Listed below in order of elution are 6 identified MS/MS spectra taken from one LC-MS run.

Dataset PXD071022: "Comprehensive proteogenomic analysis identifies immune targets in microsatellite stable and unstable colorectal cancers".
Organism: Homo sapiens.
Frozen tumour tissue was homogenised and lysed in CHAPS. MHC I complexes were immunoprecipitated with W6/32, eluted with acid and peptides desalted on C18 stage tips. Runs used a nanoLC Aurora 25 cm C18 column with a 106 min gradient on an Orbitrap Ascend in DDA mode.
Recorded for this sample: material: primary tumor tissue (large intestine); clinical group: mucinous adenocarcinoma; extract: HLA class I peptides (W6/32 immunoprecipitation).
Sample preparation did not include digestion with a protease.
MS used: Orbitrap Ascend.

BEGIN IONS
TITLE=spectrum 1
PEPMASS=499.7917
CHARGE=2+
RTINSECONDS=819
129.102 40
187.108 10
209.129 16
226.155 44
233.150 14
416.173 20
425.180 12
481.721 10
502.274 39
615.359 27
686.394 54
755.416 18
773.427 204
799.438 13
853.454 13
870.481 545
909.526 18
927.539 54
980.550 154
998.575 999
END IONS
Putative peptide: KPSAIQQRA
Certainty: very high
Mods: none
Cleavages seen: 6 of 8
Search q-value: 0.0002
Assigned peaks: y4 = 502.274 | y5 = 615.359 | y6 = 686.394 | y7 = 773.427 | y8 = 870.481 | b2 = 226.155 | b8 = 909.526 | y7-H2O = 755.416 | y8-NH3 = 853.454 | b2-NH3 = 209.129 | precursor = 998.575

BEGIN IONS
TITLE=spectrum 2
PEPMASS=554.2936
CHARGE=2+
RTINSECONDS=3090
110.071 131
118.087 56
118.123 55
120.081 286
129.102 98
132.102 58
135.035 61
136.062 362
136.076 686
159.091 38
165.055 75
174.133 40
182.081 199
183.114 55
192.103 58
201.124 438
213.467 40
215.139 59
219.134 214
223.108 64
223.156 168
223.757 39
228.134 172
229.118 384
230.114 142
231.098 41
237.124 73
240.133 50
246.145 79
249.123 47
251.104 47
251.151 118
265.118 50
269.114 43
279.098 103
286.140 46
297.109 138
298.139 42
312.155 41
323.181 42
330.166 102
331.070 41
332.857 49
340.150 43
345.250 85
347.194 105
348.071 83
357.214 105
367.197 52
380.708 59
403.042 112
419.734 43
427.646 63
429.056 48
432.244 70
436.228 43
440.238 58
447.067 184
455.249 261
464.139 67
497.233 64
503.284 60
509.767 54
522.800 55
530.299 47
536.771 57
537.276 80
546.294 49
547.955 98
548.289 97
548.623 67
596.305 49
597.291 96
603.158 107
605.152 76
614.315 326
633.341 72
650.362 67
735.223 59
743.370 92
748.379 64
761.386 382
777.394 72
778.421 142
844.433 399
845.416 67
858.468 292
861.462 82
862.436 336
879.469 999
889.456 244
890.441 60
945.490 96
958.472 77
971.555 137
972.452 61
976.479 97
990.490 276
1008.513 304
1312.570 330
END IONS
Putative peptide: VETQRFQSI
Certainty: very high
Mods: none
Cleavages seen: 7 of 8
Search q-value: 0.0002
Assigned peaks: y1 = 132.102 | y2 = 219.134 | y3 = 347.194 | y5 = 650.362 | y6 = 778.421 | y7 = 879.469 | y7++ = 440.238 | y8 = 1008.513 | b2 = 229.118 | b3 = 330.166 | b7 = 889.456 | b8 = 976.479 | y5-NH3 = 633.341 | y6-H2O++ = 380.708 | y7-H2O = 861.462 | y7-NH3 = 862.436 | b3-H2O = 312.155 | b7-H2O++ = 436.228 | b8-H2O = 958.472 | a2 = 201.124 | TQ internal = 230.114 | ET internal = 231.098 | Imm-F = 120.081
Probably co-isolated: KEVEQFTQV [z=2] - y1 = 118.087 | y2 = 246.145 | b3 = 357.214 | b5 = 614.315 | b6 = 761.386 | b8 = 990.490

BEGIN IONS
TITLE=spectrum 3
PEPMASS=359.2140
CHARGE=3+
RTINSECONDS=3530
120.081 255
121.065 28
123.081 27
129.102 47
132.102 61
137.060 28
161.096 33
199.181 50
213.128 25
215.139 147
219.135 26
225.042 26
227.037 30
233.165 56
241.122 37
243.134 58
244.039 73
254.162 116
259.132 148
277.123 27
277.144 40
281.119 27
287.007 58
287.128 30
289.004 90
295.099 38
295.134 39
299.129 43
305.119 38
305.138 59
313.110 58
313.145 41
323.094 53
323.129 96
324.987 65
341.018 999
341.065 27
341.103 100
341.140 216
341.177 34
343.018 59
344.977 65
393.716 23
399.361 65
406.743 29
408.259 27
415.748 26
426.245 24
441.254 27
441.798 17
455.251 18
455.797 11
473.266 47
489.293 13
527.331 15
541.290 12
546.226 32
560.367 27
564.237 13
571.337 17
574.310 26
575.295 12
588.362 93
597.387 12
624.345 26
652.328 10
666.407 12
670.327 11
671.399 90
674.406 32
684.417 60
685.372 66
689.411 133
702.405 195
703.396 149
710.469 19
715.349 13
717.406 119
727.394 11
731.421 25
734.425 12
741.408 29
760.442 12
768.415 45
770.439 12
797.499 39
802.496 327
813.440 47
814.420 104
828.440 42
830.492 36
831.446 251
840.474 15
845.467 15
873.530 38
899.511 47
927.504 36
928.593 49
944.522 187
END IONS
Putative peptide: IEKRFGVNI
Certainty: high
Mods: none
Cleavages seen: 6 of 8
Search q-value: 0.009
Assigned peaks: y1 = 132.102 | b2 = 243.134 | b4 = 527.331 | b5 = 674.406 | b6 = 731.421 | b7 = 830.492 | b7++ = 415.748 | y8-NH3++ = 473.266 | b7-H2O++ = 406.743 | b8-NH3 = 927.504 | a2 = 215.139 | a7 = 802.496 | Imm-F = 120.081

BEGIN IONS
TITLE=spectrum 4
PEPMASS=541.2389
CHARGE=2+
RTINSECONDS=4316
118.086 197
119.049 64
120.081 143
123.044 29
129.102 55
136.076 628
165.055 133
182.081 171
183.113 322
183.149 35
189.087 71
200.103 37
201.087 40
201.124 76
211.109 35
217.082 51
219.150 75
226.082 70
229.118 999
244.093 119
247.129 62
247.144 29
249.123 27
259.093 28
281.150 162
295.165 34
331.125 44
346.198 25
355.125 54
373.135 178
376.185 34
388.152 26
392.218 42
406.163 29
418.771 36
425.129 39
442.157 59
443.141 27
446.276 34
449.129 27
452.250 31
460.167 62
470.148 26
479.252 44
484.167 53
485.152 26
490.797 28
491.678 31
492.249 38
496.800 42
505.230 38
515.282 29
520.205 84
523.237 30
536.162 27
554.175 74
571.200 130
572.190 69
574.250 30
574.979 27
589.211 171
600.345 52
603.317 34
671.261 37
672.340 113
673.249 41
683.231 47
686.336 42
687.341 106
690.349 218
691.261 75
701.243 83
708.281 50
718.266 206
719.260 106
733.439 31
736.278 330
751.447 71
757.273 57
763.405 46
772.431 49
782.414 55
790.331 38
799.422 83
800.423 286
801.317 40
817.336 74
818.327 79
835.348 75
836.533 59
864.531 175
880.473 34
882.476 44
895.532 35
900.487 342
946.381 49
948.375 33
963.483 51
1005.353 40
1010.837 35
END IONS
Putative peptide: SENEEFVEV
Certainty: very high
Mods: none
Cleavages seen: 7 of 8
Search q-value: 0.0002
Assigned peaks: y1 = 118.086 | y2 = 247.129 | y3 = 346.198 | b2 = 217.082 | b3 = 331.125 | b4 = 460.167 | b5 = 589.211 | b6 = 736.278 | b7 = 835.348 | y2-H2O = 229.118 | b4-H2O = 442.157 | b4-NH3 = 443.141 | b5-H2O = 571.200 | b6-H2O = 718.266 | b7-H2O = 817.336 | b7-NH3 = 818.327 | b8-H2O = 946.381 | a2 = 189.087 | a6 = 708.281 | ENE-H2O internal = 355.125 | ENE internal = 373.135 | EFV internal = 376.185 | EEF-H2O internal = 388.152 | EEF internal = 406.163 | EEFV internal = 505.230 | NEEF internal = 520.205 | Imm-F = 120.081

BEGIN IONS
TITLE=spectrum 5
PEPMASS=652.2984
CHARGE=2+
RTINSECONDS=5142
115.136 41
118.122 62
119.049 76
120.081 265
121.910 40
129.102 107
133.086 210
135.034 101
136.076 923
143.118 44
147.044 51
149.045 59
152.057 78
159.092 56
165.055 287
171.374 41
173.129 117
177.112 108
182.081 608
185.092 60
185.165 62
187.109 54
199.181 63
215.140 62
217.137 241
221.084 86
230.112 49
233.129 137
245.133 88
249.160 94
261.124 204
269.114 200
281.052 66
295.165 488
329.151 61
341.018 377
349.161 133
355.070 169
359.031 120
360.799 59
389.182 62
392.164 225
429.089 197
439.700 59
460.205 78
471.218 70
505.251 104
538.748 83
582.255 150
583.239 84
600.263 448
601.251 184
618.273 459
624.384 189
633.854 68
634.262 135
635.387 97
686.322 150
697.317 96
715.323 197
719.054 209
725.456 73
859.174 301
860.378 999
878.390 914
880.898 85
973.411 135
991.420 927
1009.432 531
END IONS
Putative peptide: QTETGTPYMLY
Certainty: very high
Mods: none
Cleavages seen: 7 of 10
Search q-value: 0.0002
Assigned peaks: y1 = 182.081 | y2 = 295.165 | y5 = 686.322 | b2 = 230.112 | b4 = 460.205 | b6 = 618.273 | b7 = 715.323 | b8 = 878.390 | b9 = 1009.432 | b6-H2O = 600.263 | b6-NH3 = 601.251 | b7-H2O = 697.317 | b8-H2O = 860.378 | b9-H2O = 991.420 | ML-CO internal = 217.137 | PY-CO internal = 233.129 | ML internal = 245.133 | PY internal = 261.124 | PYM internal = 392.164 | PYML internal = 505.251 | Imm-Y = 136.076

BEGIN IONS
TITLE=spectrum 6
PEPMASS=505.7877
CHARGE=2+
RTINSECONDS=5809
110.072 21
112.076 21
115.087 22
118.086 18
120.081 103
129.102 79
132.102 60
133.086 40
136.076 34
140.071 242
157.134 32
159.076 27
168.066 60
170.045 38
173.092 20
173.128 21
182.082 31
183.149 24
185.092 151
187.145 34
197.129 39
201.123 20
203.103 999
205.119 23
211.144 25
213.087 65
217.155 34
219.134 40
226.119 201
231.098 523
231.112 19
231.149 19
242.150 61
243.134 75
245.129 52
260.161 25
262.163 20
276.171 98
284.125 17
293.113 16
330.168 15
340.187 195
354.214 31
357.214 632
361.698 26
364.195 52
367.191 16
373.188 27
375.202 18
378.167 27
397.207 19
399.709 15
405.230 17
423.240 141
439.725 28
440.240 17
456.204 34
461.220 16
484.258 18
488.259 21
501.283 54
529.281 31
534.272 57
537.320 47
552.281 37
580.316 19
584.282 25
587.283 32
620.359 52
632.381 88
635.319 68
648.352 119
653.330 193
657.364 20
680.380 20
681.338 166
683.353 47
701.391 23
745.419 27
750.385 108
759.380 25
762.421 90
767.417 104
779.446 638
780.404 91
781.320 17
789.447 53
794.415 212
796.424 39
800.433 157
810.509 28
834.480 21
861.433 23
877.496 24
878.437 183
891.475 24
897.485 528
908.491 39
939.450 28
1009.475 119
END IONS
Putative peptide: LPGELFHVV
Certainty: high
Mods: none
Cleavages seen: 7 of 8
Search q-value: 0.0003
Assigned peaks: y1 = 118.086 | y2 = 217.155 | y3 = 354.214 | y4 = 501.283 | y7 = 800.433 | y8 = 897.485 | b2 = 211.144 | b4 = 397.207 | b6 = 657.364 | b7 = 794.415 | y8-H2O++ = 440.240 | a2 = 183.149 | Imm-H = 110.072 | Imm-F = 120.081
Probably co-isolated: TEFKFPQI [z=2] - y1 = 132.102 | b2 = 231.098 | y2 = 260.161 | y3 = 357.214 | b3 = 378.167 | y5 = 632.381 | b5 = 653.330 | b6 = 750.385 | y6 = 779.446 | b7 = 878.437 | y7 = 908.491